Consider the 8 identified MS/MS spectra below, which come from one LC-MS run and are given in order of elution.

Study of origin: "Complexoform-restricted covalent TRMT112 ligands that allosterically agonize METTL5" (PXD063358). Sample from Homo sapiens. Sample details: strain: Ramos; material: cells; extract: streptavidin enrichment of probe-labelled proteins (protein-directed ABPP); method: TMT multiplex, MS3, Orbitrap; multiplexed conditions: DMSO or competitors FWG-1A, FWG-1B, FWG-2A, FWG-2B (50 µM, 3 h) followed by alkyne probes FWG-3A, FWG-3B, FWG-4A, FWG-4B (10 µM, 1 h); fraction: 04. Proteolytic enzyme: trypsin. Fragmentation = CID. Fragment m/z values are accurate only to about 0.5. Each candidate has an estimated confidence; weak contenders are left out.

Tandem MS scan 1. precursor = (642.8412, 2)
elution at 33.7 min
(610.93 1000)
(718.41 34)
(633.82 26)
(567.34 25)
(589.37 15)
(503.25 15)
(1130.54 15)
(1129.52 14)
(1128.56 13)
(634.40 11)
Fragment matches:
y(6)+ 718.41
b(2)+ +[TMTpro]-M[Oxidation]D 567.34
p-H2O++ 633.82
Possible sequences:
1) [TMTpro]-M[Oxidation]DESTLLR (high)
Calculated monoisotopic mass: 1283.6716 Da
From protein: TraB domain-containing protein (TRABD, Q9H4I3)
Organism: Homo sapiens

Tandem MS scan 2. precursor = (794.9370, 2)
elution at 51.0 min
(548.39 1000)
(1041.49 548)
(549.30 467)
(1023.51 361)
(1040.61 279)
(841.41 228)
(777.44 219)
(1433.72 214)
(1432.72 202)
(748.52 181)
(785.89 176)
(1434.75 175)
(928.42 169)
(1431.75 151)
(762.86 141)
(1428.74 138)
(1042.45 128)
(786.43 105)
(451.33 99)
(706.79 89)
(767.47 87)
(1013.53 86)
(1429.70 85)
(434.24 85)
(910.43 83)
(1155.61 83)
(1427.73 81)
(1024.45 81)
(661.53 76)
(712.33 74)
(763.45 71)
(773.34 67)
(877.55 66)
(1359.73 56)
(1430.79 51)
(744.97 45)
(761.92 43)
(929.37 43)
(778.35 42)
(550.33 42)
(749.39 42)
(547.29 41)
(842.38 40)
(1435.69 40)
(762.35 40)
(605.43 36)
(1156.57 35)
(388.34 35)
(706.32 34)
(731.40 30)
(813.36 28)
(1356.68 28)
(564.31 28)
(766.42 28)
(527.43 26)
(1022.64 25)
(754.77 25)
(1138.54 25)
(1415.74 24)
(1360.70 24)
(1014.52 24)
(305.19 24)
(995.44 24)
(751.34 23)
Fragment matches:
y(1)+ +K[TMTpro] 451.33
y(2)+ +P 548.39
y(3)+ +L 661.53
y(4)+ +S 748.52
y(5)+ +E 877.55
y(6)+ +Y 1040.61
y(7)+ +D 1155.61
b(1)+ +[TMTpro]-E 434.24
b(3)+ +DY 712.33
b(4)+ +E 841.41
b(5)+ +S 928.42
b(6)+ +L 1041.49
b(7)+ +P 1138.54
y(4)-NH3+ 731.40
y(6)-H2O+ 1022.64
b(5)-H2O+ 910.43
b(6)-H2O+ 1023.51
a(4)+ 813.36
a(6)+ 1013.53
p-H2O++ 785.89
y(4)+ iso1 749.39
b(4)+ iso1 842.38
b(5)+ iso1 929.37
b(6)-H2O+ iso1 1024.45
b(6)+ iso1 1042.45
y(7)+ iso1 1156.57
Possible sequences:
1) [TMTpro]-EDYESLPK[TMTpro] (very high)
Calculated monoisotopic mass: 1587.8641 Da
From protein: Deoxynucleoside triphosphate triphosphohydrolase SAMHD1 (SAMHD1, Q9Y3Z3)
Organism: Homo sapiens

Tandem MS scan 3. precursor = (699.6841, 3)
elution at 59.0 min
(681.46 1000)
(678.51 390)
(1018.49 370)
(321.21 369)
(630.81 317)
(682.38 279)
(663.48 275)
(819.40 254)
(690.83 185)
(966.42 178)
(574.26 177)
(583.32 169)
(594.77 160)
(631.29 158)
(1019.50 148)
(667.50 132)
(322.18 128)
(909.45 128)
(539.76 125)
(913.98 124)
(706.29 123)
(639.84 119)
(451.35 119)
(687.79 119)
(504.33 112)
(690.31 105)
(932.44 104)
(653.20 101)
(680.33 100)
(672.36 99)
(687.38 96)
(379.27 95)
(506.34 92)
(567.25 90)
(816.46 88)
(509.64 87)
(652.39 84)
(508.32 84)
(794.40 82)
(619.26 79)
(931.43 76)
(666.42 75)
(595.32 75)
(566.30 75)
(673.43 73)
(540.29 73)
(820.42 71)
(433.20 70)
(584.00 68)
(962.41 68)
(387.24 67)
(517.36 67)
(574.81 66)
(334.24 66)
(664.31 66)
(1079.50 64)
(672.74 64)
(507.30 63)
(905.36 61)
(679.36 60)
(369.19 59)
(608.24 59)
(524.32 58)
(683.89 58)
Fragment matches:
y(4)+ 504.33
y(5)+ +D 619.26
y(6)+ +S 706.29
y(7)+ +I 819.40
b(7)++ 583.32
b(8)++ +L 639.84
b(8)-H2O++ 630.81
b(9)-H2O++ 687.38
y(10)++ or b(7)-H2O++ 574.26
y(8)+ or b(5)-H2O+ 932.44
y(7)+ iso1 820.42
Possible sequences:
1) [TMTpro]-QIEQM[Oxidation]QSLISDAEER (high)
Calculated monoisotopic mass: 2096.0380 Da
From protein: Keratin, type II cytoskeletal 1b (KRT77, Q7Z794)
Organism: Homo sapiens

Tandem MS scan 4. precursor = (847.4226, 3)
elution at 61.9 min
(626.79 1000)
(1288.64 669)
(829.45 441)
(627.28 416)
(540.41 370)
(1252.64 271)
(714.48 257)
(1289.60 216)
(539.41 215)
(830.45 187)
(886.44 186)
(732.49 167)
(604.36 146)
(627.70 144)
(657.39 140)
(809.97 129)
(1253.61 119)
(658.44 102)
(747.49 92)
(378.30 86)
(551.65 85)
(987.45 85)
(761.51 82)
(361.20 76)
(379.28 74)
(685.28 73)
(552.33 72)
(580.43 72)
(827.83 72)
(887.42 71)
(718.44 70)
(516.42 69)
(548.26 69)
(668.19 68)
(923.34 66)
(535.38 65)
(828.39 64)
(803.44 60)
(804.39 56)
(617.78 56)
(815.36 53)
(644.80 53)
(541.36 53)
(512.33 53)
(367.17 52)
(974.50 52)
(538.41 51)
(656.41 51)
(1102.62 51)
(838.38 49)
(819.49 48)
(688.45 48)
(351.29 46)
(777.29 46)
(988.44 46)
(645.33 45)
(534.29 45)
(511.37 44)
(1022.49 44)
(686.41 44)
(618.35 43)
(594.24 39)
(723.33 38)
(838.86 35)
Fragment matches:
y(6)+ 548.26
y(8)+ +GL 718.44
y(10)+ +PA 886.44
y(11)+ +T 987.45
y(14)+ +PPA 1252.64
y(14)++ 626.79
b(3)+ +[TMTpro]-LGE 604.36
b(7)+ 974.50
b(9)+ +GA 1102.62
b(11)+ +GE 1288.64
y(10)+ iso1 887.42
y(11)+ iso1 988.44
y(14)+ iso1 1253.61
b(11)+ iso1 1289.60
Possible sequences:
1) [TMTpro]-LGEPDSAGAGEPPATPAGLGSGGDR (high)
Calculated monoisotopic mass: 2539.2475 Da
From protein: Dystrophia myotonica WD repeat-containing protein (DMWD, Q09019)
Organism: Homo sapiens

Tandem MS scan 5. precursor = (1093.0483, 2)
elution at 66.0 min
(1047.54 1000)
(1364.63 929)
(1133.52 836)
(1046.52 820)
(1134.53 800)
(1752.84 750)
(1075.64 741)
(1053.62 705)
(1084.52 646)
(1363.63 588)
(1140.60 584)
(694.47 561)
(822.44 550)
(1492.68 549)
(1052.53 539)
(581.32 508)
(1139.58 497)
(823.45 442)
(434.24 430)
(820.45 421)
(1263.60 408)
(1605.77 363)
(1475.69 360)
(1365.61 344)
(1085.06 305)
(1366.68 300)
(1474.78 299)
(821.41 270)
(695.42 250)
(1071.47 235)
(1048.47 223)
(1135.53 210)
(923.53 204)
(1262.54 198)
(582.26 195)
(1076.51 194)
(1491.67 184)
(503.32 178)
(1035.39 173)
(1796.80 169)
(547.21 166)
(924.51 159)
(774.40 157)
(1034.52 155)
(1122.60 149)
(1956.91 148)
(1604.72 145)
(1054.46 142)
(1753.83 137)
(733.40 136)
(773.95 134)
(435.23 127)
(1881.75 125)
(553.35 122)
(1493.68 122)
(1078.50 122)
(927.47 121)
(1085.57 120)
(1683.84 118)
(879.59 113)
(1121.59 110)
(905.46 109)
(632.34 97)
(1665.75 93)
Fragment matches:
y(4)+ 503.32
y(5)+ +E 632.34
y(6)+ +T 733.40
y(7)+ +S 820.45
y(9)+ +PE 1046.52
y(10)+ +S 1133.52
y(11)+ +E 1262.54
y(12)+ +T 1363.63
y(13)+ +Q 1491.67
y(14)+ +L 1604.72
b(1)+ +[TMTpro]-E 434.24
b(2)+ +F 581.32
b(3)+ +L 694.47
b(4)+ +Q 822.44
b(5)+ +T 923.53
b(6)+ +E 1052.53
b(7)+ +S 1139.58
b(5)-H2O+ 905.46
b(6)-H2O+ 1034.52
b(6)-NH3+ 1035.39
b(7)-H2O+ 1121.59
b(7)-NH3+ 1122.60
b(12)-NH3+ 1665.75
a(2)+ 553.35
p-H2O++ 1084.52
b(1)+ iso1 435.23
b(2)+ iso1 582.26
b(3)+ iso1 695.42
y(7)+ iso1 821.41
Possible sequences:
1) [TMTpro]-EFLQTESPESTELQSR (very high)
Calculated monoisotopic mass: 2184.0871 Da
From protein: Nesprin-2 (SYNE2, Q8WXH0)
Organism: Homo sapiens

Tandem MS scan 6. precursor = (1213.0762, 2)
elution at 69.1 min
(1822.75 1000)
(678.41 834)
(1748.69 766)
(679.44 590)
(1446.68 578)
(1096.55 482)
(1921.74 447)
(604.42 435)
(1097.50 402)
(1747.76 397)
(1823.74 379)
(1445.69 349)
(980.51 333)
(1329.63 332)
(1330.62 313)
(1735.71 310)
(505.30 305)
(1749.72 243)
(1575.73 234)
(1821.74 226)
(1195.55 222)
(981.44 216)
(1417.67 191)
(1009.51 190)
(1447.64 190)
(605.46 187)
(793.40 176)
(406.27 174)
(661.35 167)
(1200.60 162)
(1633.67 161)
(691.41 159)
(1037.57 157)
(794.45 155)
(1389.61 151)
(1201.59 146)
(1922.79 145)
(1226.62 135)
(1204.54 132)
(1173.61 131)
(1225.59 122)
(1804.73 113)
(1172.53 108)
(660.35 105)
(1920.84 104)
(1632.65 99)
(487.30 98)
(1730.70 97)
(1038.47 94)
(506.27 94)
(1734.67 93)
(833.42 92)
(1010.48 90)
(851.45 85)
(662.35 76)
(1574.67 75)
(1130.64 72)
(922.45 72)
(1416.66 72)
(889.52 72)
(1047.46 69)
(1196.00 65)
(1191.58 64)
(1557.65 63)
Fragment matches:
y(5)+ 678.41
y(6)+ +D 793.40
y(7)+ +E 922.45
y(8)+ +S 1009.51
y(9)+ +S 1096.55
y(10)+ +E 1225.59
y(12)+ +GY 1445.69
y(13)+ +E 1574.67
y(14)+ +C[Carbamidomethyl] 1734.67
y(15)+ +S 1821.74
y(16)+ +V 1920.84
b(1)+ +[TMTpro]-T 406.27
b(2)+ +V 505.30
b(3)+ +V 604.42
b(4)+ +S 691.41
b(5)+ +C[Carbamidomethyl] 851.45
b(6)+ +E 980.51
b(7)+ +G 1037.57
b(8)+ +Y 1200.60
b(9)+ +E 1329.63
b(10)+ +S 1416.66
b(12)+ +SE 1632.65
b(13)+ +D 1747.76
y(5)-H2O+ 660.35
y(5)-NH3+ 661.35
y(13)-NH3+ 1557.65
y(15)-NH3+ 1804.73
b(2)-H2O+ 487.30
b(5)-H2O+ 833.42
a(8)+ 1172.53
b(2)+ iso1 506.27
b(3)+ iso1 605.46
y(5)-NH3+ iso1 662.35
b(6)+ iso1 981.44
b(7)+ iso1 1038.47
y(9)+ iso1 1097.50
b(8)+ iso1 1201.59
b(9)+ iso1 1330.62
Possible sequences:
1) [TMTpro]-TVVSC[Carbamidomethyl]EGYESSEDQYVLR (very high)
Calculated monoisotopic mass: 2424.1440 Da
From protein: Store-operated calcium entry-associated regulatory factor (SARAF, Q96BY9)
Organism: Homo sapiens

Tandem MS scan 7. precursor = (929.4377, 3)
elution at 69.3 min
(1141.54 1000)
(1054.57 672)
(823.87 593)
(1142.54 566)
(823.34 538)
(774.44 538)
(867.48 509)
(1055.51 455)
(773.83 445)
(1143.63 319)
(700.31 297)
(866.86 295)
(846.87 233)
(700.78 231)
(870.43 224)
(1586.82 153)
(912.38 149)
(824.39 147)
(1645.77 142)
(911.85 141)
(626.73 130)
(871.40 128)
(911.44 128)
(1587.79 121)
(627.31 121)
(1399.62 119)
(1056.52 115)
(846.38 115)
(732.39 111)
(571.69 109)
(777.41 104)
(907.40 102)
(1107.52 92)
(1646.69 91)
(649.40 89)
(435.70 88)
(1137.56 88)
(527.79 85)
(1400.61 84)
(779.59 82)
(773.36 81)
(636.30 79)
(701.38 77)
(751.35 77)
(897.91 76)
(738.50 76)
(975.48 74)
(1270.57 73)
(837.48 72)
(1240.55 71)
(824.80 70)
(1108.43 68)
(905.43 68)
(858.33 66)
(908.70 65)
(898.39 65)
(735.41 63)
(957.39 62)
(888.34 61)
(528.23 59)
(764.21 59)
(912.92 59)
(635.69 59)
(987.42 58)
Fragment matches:
y(7)+ 773.36
y(8)+ +P 870.43
y(8)++ 435.70
y(9)+ +S 957.39
y(10)+ +P 1054.57
y(10)++ 527.79
y(11)+ +S 1141.54
y(11)++ 571.69
y(12)+ +V 1240.55
b(4)+ 649.40
b(5)+ +Q 777.41
b(6)+ +Q 905.43
b(8)+ +DS 1107.52
b(9)+ +Y 1270.57
b(10)+ +E 1399.62
b(10)++ 700.31
b(11)++ +F 773.83
b(12)+ +V 1645.77
b(12)++ 823.87
b(13)++ +S 866.86
y(8)+ iso1 871.40
y(10)+ iso1 1055.51
b(8)+ iso1 1108.43
y(11)+ iso1 1142.54
b(10)+ iso1 1400.61
b(12)+ iso1 1646.69
Possible sequences:
1) [TMTpro]-DASAQQDSYEFVSPSPPADVSER (very high)
Calculated monoisotopic mass: 2785.3003 Da
From protein: BRCA1-associated RING domain protein 1 (BARD1, Q99728)
Organism: Homo sapiens

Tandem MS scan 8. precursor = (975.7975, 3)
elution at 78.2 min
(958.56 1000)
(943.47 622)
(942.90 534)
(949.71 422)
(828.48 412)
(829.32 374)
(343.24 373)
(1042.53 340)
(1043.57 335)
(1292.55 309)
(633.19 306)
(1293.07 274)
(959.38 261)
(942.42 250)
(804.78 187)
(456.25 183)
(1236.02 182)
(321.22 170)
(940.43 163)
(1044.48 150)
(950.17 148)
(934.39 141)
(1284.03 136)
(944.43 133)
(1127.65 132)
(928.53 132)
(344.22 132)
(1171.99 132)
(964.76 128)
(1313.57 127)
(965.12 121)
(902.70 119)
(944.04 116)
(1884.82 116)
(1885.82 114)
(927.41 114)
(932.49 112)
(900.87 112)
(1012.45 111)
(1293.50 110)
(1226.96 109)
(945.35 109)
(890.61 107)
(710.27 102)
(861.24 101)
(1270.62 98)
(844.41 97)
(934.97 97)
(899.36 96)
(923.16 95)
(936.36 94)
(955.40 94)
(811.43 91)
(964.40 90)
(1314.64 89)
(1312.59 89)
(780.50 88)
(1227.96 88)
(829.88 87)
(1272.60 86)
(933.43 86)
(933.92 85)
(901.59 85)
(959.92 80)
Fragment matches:
y(3)+ +PAR 343.24
y(4)+ +L 456.25
y(7)+ +NEE 828.48
y(8)+ +V 927.41
y(9)+ +D 1042.53
y(16)++ 900.87
b(5)+ 899.36
b(6)+ +I 1012.45
b(9)+ +NGE 1312.59
b(14)++ 942.90
b(19)++ 1236.02
b(20)++ +L 1292.55
y(7)-NH3+ 811.43
Possible sequences:
1) [TMTpro]-EFNGM[Oxidation]INGETNENIDVNEELPAR (high)
Calculated monoisotopic mass: 2924.3783 Da
From protein: Polycomb protein SUZ12 (SUZ12, Q15022)
Organism: Homo sapiens